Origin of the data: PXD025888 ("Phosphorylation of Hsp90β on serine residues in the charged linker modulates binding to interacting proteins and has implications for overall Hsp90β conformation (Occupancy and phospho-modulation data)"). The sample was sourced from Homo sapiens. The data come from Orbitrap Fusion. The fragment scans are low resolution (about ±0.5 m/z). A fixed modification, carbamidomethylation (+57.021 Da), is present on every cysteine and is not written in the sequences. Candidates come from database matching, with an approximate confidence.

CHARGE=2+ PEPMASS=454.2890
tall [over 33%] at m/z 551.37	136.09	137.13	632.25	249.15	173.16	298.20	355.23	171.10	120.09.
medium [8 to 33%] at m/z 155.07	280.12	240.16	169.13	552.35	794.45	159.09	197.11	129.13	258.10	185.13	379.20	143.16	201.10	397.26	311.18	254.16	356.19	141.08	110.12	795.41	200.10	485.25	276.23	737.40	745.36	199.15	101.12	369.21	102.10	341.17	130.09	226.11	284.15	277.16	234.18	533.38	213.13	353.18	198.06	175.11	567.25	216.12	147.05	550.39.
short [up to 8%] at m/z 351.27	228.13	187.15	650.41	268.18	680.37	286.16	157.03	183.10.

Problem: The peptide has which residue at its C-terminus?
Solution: K = lysine.

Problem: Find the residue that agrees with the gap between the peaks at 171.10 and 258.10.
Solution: Gap of 87.00 observed, consistent with residue mass 87.03 for serine (S).

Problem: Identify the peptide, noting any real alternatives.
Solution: LGSVPVTVK[Label:13C(6)15N(2)] (99%)

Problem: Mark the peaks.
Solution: 143.16 a2; 155.07 y1; 171.10 b2; 228.13 y4++; 240.16 b3-H2O; 254.16 y2; 258.10 b3; 276.23 y5++; 355.23 y3; 369.21 y7++; 533.38 y5-H2O; 551.37 y5; 552.35 y5 iso1; 650.41 y6; 737.40 y7; 794.45 y8; 795.41 y8 iso1

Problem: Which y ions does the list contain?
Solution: y1, y2, y3, y4, y5, y6, y7 and y8.

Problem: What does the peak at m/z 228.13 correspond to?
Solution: mz=228.13; ion=y4++; description=the last 4 residues (VTVK), charge 2+